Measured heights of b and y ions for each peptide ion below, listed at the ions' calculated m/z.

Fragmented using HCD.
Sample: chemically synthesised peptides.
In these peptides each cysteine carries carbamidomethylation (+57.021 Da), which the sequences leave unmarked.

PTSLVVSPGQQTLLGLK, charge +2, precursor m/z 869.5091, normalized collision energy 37
147.113, 11% [y1+]
199.108, 37% [b2+]
260.197, 6% [y2+]
286.140, 82% [b3+]
317.218, 22% [y3+]
399.224, 100% [b4+]
430.302, 26% [y4+]
498.292, 46% [b5+]
527.816, 4% [y10++]
543.386, 20% [y5+]
597.361, 14% [b6+]
644.434, 22% [y6+]
772.493, 8% [y7+]
781.445, 1% [b8+]
900.551, 4% [y8+]
957.573, 10% [y9+]
1054.625, 58% [y10+]
1141.658, 41% [y11+]
1240.726, 24% [y12+]
1339.794, 9% [y13+]
1452.878, 2% [y14+]
1539.911, 2% [y15+]

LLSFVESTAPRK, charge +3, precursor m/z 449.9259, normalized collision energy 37
147.113, 2% [y1+]
200.637, 1% [y3++]
227.175, 17% [b2+]
236.156, 1% [y4++]
303.214, 2% [y2+]
314.207, 3% [b3+]
394.717, 5% [y7++]
400.267, 32% [y3+]
444.251, 15% [y8++]
471.304, 27% [y4+]
517.785, 1% [y9++]
561.301, 1% [y10++]
572.352, 29% [y5+]
659.383, 89% [y6+]
788.426, 100% [y7+]
887.495, 50% [y8+]
1034.563, 4% [y9+]
1121.595, 3% [y10+]

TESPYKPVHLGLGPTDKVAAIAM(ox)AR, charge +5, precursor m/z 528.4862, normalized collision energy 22
175.119, 2% [y1+]
197.099, 4% [y3++]
231.098, 23% [b2+]
232.618, 30% [y4++]
246.156, 12% [y2+]
289.160, 12% [y5++]
318.130, 5% [b3+]
324.679, 1% [y6++]
360.197, 2% [y7++]
384.873, 2% [b10+++]
393.191, 42% [y3+]
403.880, 4% [b11+++]
409.731, 2% [y8++]
420.564, 11% [y12+++]
439.571, 1% [y13+++]
441.575, 4% [b12+++]
460.582, 9% [b13+++]
464.229, 85% [y4+]
473.779, 5% [y9++]
520.264, 13% [b9++]
531.292, 5% [y10++]
533.968, 3% [y16+++]
576.806, 3% [b10++]
577.313, 15% [y5+]
581.816, 9% [y11++]
605.317, 4% [b11++]
607.656, 2% [b17+++]
630.342, 11% [y12++]
640.679, 5% [b18+++]
645.028, 8% [y19+++]
648.350, 9% [y6+]
658.853, 9% [y13++]
661.859, 5% [b12++]
664.358, 14% [b19+++]
688.037, 100% [b20+++]
690.370, 17% [b13++]
715.395, 2% [y14++]
719.387, 10% [y7+]
725.732, 29% [b21+++]
743.906, 5% [y15++]
749.411, 5% [b22+++]
789.420, 4% [b15++]
846.933, 5% [b16++]
910.981, 2% [b17++]
996.033, 2% [b19++]
1031.552, 5% [b20++]

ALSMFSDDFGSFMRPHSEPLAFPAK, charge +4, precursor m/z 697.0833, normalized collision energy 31
147.113, 21% [y1+]
185.128, 73% [b2+]
218.150, 9% [y2+]
272.160, 44% [b3+]
315.203, 98% [y3+]
372.226, 11% [y7++]
403.201, 3% [b4+]
462.271, 23% [y4+]
533.308, 9% [y5+]
572.296, 2% [y15+++]
591.303, 3% [y16+++]
597.319, 4% [y11++]
640.326, 6% [y17+++]
646.392, 2% [y6+]
675.370, 9% [y12++]
678.668, 8% [y18+++]
717.011, 7% [y19+++]
740.890, 15% [y13++]
743.445, 30% [y7+]
746.021, 29% [y20+++]
795.044, 47% [y21+++]
814.424, 24% [y14++]
838.724, 6% [y22+++]
845.374, 2% [b15++]
857.940, 23% [y15++]
867.735, 11% [y23+++]
872.488, 5% [y8+]
886.451, 100% [y16++]
959.520, 6% [y9+]
959.985, 45% [y17++]
1017.499, 33% [y18++]
1070.467, 3% [b19++]
1075.012, 35% [y19++]
1118.528, 74% [y20++]
1162.527, 2% [b21++]
1192.062, 32% [y21++]
1627.841, 2% [y14+]

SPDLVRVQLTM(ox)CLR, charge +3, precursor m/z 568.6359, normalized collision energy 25
175.119, 1% [y1+]
185.092, 17% [b2+]
300.119, 17% [b3+]
334.690, 3% [b6++]
348.662, 3% [y5++]
384.224, 1% [b7++]
413.203, 8% [b4+]
448.253, 8% [b8++]
504.795, 4% [b9++]
512.271, 5% [b5+]
555.319, 1% [b10++]
595.269, 6% [y4+]
596.818, 17% [y9++]
646.352, 47% [y10++]
696.317, 12% [y5+]
702.894, 30% [y11++]
760.408, 100% [y12++]
765.394, 1% [b13++]
767.441, 1% [b7+]
808.934, 8% [y13++]
809.401, 11% [y6+]
895.500, 4% [b8+]

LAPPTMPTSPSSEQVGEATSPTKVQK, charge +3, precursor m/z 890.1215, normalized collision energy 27
147.113, 18% [y1+]
185.128, 10% [b2+]
275.171, 10% [y2+]
282.181, 7% [b3+]
374.240, 7% [y3+]
480.280, 9% [y9++]
480.282, 9% [b5+]
573.312, 23% [y11++]
611.322, 36% [b6+]
622.846, 17% [y12++]
700.435, 37% [y6+]
787.467, 28% [y7+]
886.955, 11% [y17++]
888.515, 33% [y8+]
930.471, 13% [y18++]
959.552, 21% [y9+]
1029.521, 100% [y20++]
1145.616, 55% [y11+]
1194.092, 41% [y23++]
1242.618, 24% [y24++]

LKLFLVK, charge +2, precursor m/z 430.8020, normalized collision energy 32
147.113, 35% [y1+]
242.186, 17% [b2+]
246.181, 36% [y2+]
355.270, 8% [b3+]
359.265, 22% [y3+]
502.339, 12% [b4+]
506.334, 30% [y4+]
615.423, 6% [b5+]
619.418, 100% [y5+]
714.491, 2% [b6+]
747.513, 34% [y6+]

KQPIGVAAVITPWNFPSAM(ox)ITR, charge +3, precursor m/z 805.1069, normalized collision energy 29
175.119, 12% [y1+]
257.161, 5% [b2+]
276.167, 3% [y2+]
347.716, 5% [b7++]
383.235, 14% [b8++]
389.251, 4% [y3+]
396.208, 27% [y7++]
432.769, 12% [b9++]
467.298, 5% [b4+]
469.742, 5% [y8++]
489.311, 4% [b10++]
536.286, 2% [y4+]
539.835, 7% [b11++]
588.361, 4% [b12++]
607.323, 4% [y5+]
623.388, 8% [b6+]
668.329, 38% [y11++]
694.355, 8% [y6+]
718.853, 13% [y12++]
738.422, 4% [b14++]
765.462, 28% [b8+]
791.408, 100% [y7+]
811.956, 4% [b15++]
860.448, 3% [y15++]
864.530, 36% [b9+]
938.476, 20% [y8+]
977.614, 19% [b10+]
1052.519, 23% [y9+]
1078.662, 30% [b11+]
1238.599, 4% [y10+]
1335.651, 19% [y11+]
1436.699, 3% [y12+]